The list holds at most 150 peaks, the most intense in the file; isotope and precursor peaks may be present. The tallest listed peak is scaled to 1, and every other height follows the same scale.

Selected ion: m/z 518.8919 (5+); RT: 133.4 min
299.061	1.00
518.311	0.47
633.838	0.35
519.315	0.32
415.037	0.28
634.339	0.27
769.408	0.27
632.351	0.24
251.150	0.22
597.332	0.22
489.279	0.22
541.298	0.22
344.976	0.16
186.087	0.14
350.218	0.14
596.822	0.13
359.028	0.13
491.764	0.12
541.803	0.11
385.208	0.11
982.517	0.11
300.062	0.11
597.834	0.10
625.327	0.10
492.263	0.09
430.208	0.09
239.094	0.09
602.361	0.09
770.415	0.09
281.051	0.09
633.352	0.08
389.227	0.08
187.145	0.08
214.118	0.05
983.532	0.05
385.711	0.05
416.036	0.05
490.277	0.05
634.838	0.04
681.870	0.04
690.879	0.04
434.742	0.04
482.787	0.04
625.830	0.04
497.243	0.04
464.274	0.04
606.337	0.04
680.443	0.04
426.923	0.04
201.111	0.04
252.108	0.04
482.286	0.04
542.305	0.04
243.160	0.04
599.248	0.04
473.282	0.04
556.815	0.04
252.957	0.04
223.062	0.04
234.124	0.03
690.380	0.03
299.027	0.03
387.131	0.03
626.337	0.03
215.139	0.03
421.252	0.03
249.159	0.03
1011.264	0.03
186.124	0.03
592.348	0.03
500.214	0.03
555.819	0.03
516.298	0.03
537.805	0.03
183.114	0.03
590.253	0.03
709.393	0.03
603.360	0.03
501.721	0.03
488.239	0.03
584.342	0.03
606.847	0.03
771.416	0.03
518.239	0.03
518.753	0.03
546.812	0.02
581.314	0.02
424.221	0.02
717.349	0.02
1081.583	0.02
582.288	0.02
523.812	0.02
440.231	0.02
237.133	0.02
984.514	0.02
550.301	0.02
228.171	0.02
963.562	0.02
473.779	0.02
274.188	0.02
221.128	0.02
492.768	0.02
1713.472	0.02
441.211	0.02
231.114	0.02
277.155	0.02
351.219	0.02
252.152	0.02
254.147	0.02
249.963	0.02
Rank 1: LHVKPSISTFTLGQVNVHNPFVR (0.99)
Explained intensity: 46%
Backbone bonds with an ion: 13 of 22
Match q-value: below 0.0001
Protein's organism: Nematostella vectensis
Precursor neutral mass: 2589.423 Da
Labelled peaks:
ion	m/z
y11^2	633.84
y11^2 M+1	634.34
y6	769.41
y5	632.35
b2	251.15
b11-H2O^2	597.33
y9^2	541.30
internal GQ	186.09
b3	350.22
y8^2	491.76
y9^2 M+1	541.80
y6^2	385.21
y8	982.52
b11-H2O^2 M+1	597.83
y11-NH3^2	625.33
y8^2 M+1	492.26
y6 M+1	770.42
y5 M+1	633.35
internal TL-CO	187.15
internal VN	214.12
y6^2 M+1	385.71
y11^2 M+2	634.84
y12-NH3^2	681.87
y12^2 M+1	690.88
y7^2	434.74
b9^2 M+1	482.79
y11-NH3^2 M+1	625.83
b11^2	606.34
internal HN	252.11
b9^2	482.29
y9^2 M+2	542.31
b9-H2O^2	473.28
y12^2	690.38
y11-NH3^2 M+2	626.34
internal TL	215.14
y3	421.25
internal VN-CO	186.12
b10^2	555.82
y6 M+2	771.42
b10-H2O^2	546.81
y9	1081.58
internal HV	237.13
internal VK	228.17
b9	963.56
b9-H2O^2 M+1	473.78
y2	274.19
y8^2 M+2	492.77
b3 M+1	351.22
b2 M+1	252.15

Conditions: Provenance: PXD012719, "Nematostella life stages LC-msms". The sample is from Nematostella vectensis. Digested with trypsin. Fragmentation was carried out by HCD, with Q Exactive as the instrument.